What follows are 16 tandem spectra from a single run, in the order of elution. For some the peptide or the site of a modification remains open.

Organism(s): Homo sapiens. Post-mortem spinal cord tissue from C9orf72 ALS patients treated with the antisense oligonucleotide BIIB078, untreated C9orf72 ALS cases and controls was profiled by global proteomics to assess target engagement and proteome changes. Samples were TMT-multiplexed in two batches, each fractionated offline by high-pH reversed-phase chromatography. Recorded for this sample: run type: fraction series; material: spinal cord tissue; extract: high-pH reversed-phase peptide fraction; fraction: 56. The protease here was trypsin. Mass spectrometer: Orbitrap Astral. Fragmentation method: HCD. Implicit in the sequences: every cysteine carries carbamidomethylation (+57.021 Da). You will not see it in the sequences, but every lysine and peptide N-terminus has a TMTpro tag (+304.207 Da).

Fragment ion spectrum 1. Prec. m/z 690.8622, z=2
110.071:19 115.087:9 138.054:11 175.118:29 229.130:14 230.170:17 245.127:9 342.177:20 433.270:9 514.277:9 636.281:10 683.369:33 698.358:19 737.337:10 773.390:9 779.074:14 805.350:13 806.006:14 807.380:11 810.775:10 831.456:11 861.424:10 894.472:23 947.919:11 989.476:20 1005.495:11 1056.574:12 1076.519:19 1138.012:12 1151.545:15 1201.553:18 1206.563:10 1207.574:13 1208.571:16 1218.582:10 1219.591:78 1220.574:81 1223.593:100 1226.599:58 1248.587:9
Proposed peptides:
1. SQYPNQPSR (0.99)
Mods: only the fixed ones
Source protein: COUP transcription factor 1 (NR2F1, P10589)
Protein's organism: Homo sapiens
Order taken from the database: P4-N5, Q6-S8
Assignments:
175.118 → y1+
698.358 → y6+
861.424 → y7+
989.476 → y8+
683.369 → b3+
894.472 → b5+
245.127 → y2-NH3+
342.177 → y3-NH3+
1005.495 → b6-NH3+

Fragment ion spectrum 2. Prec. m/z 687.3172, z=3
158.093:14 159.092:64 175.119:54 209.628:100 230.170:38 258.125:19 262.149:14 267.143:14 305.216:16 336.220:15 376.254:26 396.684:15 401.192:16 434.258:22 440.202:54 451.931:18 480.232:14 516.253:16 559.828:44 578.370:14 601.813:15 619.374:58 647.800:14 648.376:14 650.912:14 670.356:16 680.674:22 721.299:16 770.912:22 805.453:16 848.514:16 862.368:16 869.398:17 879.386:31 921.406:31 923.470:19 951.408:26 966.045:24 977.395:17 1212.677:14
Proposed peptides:
1. ATAAWCTDSGSDDSRR (0.99)
Mods: only the fixed ones
Source protein: WD repeat and FYVE domain-containing protein 3 (WDFY3, Q8IZQ1)
Protein's organism: Homo sapiens
Order taken from the database: T2-A4, C6-D8, G10-D12, S14-R15
Assignments:
175.119 → y1+
209.628 → y3++
267.143 → y4++
396.684 → y7++
879.386 → y8+
440.202 → y8++
721.299 → y12++
376.254 → b1+
619.374 → b4+
805.453 → b5+
158.093 → y1-NH3+
516.253 → y4-NH3+
862.368 → y8-NH3+
977.395 → y9-NH3+
258.125 → internal AW
159.092 → immonium W
305.216 → whole tag

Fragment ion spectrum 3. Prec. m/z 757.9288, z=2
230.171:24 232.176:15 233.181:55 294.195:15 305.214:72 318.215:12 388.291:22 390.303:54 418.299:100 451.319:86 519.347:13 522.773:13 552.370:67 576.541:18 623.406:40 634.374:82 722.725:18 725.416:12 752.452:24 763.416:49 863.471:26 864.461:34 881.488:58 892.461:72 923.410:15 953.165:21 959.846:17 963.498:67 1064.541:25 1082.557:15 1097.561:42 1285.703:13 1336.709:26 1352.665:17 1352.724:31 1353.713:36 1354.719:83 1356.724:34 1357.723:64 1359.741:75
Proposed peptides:
1. ITDEEATK (0.99)
Mods: only the fixed ones
Source protein: ATP-dependent 6-phosphofructokinase, muscle type (PFKM, P08237)
Protein's organism: Homo sapiens
Order taken from the database: none
Assignments:
451.319 → y1+
552.370 → y2+
623.406 → y3+
752.452 → y4+
881.488 → y5+
1097.561 → y7+
418.299 → b1+
519.347 → b2+
634.374 → b3+
763.416 → b4+
892.461 → b5+
963.498 → b6+
1064.541 → b7+
864.461 → y5-NH3+
390.303 → a1+
305.214 → whole tag

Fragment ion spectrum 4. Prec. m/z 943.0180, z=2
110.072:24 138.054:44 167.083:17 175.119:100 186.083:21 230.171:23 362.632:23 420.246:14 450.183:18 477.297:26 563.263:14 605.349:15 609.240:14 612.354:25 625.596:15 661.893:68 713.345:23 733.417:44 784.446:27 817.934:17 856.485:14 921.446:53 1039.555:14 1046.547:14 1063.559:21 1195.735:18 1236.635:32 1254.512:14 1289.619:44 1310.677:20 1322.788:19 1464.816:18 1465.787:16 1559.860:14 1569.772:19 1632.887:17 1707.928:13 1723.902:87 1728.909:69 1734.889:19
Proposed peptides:
1. DKEEIVICDR (0.98)
Mods: only the fixed ones
Source protein: Ubiquilin-4 (UBQLN4, Q9NRR5)
Protein's organism: Homo sapiens
Order taken from the database: K2-I5, C8-D9
Assignments:
175.119 → y1+
450.183 → y3+
563.263 → y4+
1465.787 → y9+
733.417 → y9++
420.246 → b1+
612.354 → b5++
1322.788 → b6+
661.893 → b6++

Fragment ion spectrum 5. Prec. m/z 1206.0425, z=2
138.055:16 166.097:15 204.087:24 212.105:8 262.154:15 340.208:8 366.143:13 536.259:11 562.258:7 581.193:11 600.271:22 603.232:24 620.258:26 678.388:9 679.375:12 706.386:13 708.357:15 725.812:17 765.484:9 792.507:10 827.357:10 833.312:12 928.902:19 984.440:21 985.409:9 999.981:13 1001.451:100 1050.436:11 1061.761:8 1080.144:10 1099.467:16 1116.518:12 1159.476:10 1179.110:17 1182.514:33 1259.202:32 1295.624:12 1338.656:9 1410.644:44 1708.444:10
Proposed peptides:
1. LCQCSDNIDPNAVGNCNR (0.90)
Mods: only the fixed ones
Source protein: Laminin subunit gamma-1 (LAMC1, P11047)
Protein's organism: Homo sapiens
Order taken from the database: L1-Q3, C4-N7, P10-V13, G14-R18
Assignments:
620.258 → y5+
1001.451 → y9+
706.386 → b3+
1182.514 → b7+
1295.624 → b8+
1410.644 → b9+
603.232 → y5-NH3+
984.440 → y9-NH3+
1099.467 → y10-NH3+
678.388 → a3+
212.105 → internal PN

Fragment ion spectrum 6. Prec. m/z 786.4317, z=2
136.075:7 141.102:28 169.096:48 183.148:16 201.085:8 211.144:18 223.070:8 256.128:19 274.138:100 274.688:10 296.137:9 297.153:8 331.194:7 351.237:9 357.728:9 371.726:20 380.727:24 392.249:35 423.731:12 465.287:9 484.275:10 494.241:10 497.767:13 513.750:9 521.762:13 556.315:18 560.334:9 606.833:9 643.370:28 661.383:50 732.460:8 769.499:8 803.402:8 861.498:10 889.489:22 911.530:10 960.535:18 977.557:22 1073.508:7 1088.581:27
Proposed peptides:
1. SPATVEAQPLPAS (0.99)
Mods: only the fixed ones
Source protein: Coiled-coil-helix-coiled-coil-helix domain-containing protein 5 (CHCHD5, Q9BSY4)
Protein's organism: Homo sapiens
Order taken from the database: P2-A3, V5-E6, P9-L10, P11-S13
Assignments:
274.138 → y3+
484.275 → y5+
392.249 → b1+
560.334 → b3+
661.383 → b4+
889.489 → b6+
960.535 → b7+
1088.581 → b8+
256.128 → y3-H2O+
643.370 → b4-H2O+
861.498 → a6+
141.102 → internal PA-CO
169.096 → internal PA
183.148 → internal PL-CO
201.085 → internal EA
211.144 → internal PL
297.153 → internal AQP

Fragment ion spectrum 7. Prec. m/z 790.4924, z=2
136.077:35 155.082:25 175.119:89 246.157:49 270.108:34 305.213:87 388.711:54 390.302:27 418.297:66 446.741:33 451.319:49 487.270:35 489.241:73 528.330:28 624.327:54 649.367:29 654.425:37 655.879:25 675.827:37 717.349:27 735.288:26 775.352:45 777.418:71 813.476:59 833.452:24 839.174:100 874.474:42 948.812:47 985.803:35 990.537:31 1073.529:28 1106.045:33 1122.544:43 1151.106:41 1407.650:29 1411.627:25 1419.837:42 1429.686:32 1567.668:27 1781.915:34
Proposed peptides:
1. LHVIFGGTK (0.90)
Mods: only the fixed ones
Source protein: Endoplasmic reticulum transmembrane helix translocase (ATP13A1, Q9HD20)
Protein's organism: Homo sapiens
Order taken from the database: H2-V3, F5-T8
Assignments:
451.319 → y1+
813.476 → y5+
418.297 → b1+
654.425 → b3+
390.302 → a1+
305.213 → whole tag

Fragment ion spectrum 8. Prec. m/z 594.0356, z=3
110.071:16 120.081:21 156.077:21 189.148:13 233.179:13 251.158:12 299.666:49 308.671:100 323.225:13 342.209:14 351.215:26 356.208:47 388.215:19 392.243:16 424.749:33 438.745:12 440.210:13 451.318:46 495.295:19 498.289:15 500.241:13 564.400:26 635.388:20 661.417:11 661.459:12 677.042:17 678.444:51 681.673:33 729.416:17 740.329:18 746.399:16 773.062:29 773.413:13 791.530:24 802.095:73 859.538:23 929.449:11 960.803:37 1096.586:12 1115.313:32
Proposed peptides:
1. SHSIFLINIK (0.99)
Mods: only the fixed ones
Order taken from the database: H2-S3
Assignments:
451.318 → y1+
564.400 → y2+
678.444 → y3+
791.530 → y4+
392.243 → b1+
308.671 → b3++
729.416 → b4+
438.745 → b5++
495.295 → b6++
661.417 → y3-NH3+
299.666 → b3-H2O++
356.208 → b4-H2O++
110.071 → immonium H
120.081 → immonium F

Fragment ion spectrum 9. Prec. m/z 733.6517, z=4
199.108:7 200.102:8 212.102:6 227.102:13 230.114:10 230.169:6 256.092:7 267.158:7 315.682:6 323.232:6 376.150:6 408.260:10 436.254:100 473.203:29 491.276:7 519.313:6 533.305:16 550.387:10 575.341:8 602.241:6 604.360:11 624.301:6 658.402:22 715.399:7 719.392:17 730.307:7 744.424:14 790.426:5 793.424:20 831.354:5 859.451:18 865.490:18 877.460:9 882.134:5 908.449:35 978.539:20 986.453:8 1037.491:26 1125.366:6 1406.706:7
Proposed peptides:
1. GEIDASVPELEGDLRGPQVDVK (0.90)
Mods: only the fixed ones
Source protein: Neuroblast differentiation-associated protein AHNAK (AHNAK, Q09666)
Protein's organism: Homo sapiens
Order taken from the database: G1-E2, P8-E9, L10-E11, G12-D13, L14-D20, V21-K22
Assignments:
550.387 → y2+
658.402 → y9++
744.424 → y11++
865.490 → y13++
978.539 → y15++
491.276 → b2+
604.360 → b3+
719.392 → b4+
790.426 → b5+
877.460 → b6+
859.451 → b6-H2O+

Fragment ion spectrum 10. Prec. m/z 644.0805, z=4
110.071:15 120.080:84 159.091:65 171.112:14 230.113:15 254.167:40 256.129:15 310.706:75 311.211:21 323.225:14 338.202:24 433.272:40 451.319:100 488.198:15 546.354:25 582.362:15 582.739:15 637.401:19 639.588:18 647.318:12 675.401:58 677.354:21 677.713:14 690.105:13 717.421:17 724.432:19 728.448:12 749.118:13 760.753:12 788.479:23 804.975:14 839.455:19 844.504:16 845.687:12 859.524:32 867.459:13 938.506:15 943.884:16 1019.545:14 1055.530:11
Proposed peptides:
1. QLELACETQEEVDSWK (0.99)
Mods: only the fixed ones
Source protein: Dynamin-1 (DNM1, Q05193)
Protein's organism: Homo sapiens
Order taken from the database: E7-V12
Assignments:
451.319 → y1+
637.401 → y2+
724.432 → y3+
839.455 → y4+
433.272 → b1+
546.354 → b2+
675.401 → b3+
788.479 → b4+
859.524 → b5+
1019.545 → b6+
639.588 → p-H2O++++
230.113 → internal TQ
488.198 → internal ETQE
159.091 → immonium W

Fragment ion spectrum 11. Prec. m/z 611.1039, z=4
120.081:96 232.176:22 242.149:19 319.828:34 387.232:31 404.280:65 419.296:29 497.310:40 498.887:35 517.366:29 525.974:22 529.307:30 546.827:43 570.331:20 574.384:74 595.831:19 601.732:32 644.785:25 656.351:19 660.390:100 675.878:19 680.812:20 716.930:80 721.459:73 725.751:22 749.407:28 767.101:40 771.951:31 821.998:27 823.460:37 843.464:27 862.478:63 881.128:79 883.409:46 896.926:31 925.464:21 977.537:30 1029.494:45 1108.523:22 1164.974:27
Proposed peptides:
1. VLGFCQLNLPSGKFPR (0.90)
Mods: only the fixed ones
Source protein: Sodium/potassium-transporting ATPase subunit alpha-2 (ATP1A2, P50993)
Protein's organism: Homo sapiens
Order taken from the database: C5-Q6, N8-L9, P10-R16
Assignments:
546.827 → y7++
660.390 → y9++
716.930 → y10++
404.280 → b1+
517.366 → b2+
574.384 → b3+
721.459 → b4+
771.951 → y11-H2O++
120.081 → immonium F

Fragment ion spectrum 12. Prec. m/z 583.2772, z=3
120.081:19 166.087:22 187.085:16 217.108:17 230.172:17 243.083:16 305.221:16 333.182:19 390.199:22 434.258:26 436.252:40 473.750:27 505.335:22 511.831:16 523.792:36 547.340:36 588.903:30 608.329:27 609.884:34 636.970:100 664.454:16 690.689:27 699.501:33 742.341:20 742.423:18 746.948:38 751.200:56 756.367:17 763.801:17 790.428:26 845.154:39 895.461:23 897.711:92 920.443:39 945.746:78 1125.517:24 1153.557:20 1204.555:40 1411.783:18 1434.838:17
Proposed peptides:
1. TVCVEMGDVESAF (0.60)
Assignments:
166.087 → y1+
505.335 → b2+
120.081 → immonium F

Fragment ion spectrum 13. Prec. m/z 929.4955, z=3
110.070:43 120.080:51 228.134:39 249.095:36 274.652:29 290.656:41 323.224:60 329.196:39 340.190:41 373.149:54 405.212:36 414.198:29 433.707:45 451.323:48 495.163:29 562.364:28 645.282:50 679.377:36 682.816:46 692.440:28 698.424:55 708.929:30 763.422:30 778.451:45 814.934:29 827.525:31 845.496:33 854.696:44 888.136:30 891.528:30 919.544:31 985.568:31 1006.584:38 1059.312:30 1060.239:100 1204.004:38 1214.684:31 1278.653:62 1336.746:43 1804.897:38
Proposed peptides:
1. QM[+15.9949]VVLEEEFQNISPEELK (0.90)
Mods: oxidation on M2
Source protein: Glia maturation factor gamma (GMFG, O60234)
Protein's organism: Homo sapiens
Order taken from the database: Q1-V3, F9-I12, P14-L17
Assignments:
451.323 → y1+
919.544 → y5+
1006.584 → y6+
679.377 → b3+
778.451 → b4+
891.528 → b5+
1278.653 → b8+
120.080 → immonium F

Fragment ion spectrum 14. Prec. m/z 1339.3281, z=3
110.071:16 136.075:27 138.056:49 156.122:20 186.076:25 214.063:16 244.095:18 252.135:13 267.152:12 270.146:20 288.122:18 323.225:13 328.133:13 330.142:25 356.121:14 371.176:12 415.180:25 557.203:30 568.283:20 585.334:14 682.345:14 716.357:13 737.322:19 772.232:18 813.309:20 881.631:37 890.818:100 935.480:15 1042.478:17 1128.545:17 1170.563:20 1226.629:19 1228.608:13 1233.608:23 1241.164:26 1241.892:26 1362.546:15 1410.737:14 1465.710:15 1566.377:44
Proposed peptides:
1. AEPMPSASSAPPASSLYSSPVNSSAPLAEDIDPELAR (0.60)
Assignments:
585.334 → y5+
1128.545 → y10+
1233.608 → b10+
682.345 → y6-H2O+
136.075 → immonium Y

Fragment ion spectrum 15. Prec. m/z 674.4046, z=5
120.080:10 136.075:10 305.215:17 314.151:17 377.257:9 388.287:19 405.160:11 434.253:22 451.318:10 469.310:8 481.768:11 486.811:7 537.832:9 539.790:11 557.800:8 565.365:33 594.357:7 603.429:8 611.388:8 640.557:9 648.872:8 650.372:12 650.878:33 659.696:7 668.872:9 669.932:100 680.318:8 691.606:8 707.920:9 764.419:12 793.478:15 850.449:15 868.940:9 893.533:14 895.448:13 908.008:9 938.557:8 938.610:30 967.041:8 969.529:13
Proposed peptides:
1. FLEVIKPFCVILPEIQKPER (0.90)
Mods: only the fixed ones
Source protein: Protein transport protein Sec61 subunit alpha isoform 1 (SEC61A1, P61619)
Protein's organism: Homo sapiens
Order taken from the database: F1-L2, E3-V4, I5-K6, F8-L12, P13-E14, I15-R20
Assignments:
537.832 → y6++
650.878 → y8++
434.253 → y8+++
967.041 → y13++
565.365 → b2+
793.478 → b4+
669.932 → b6++
405.160 → internal PFC
120.080 → immonium F
305.215 → whole tag

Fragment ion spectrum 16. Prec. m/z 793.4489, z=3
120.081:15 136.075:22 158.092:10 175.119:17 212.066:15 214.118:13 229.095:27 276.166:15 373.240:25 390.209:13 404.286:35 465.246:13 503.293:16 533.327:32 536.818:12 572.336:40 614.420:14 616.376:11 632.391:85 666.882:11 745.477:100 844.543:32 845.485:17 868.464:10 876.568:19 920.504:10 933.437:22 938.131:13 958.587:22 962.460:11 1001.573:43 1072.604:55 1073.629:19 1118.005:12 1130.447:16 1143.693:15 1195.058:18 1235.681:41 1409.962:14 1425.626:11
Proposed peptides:
1. LDVLVNNAYAGVQTILNTR (0.99)
Mods: only the fixed ones
Source protein: Dehydrogenase/reductase SDR family member 1 (DHRS1, Q96LJ7)
Protein's organism: Homo sapiens
Order taken from the database: L1-D2, N7-A8, G11-V12, Q13-T14
Assignments:
175.119 → y1+
276.166 → y2+
390.209 → y3+
503.293 → y4+
616.376 → y5+
845.485 → y7+
1001.573 → y9+
1072.604 → y10+
1235.681 → y11+
533.327 → b2+
632.391 → b3+
745.477 → b4+
844.543 → b5+
958.587 → b6+
158.092 → y1-NH3+
214.118 → internal VN
229.095 → internal NN
136.075 → immonium Y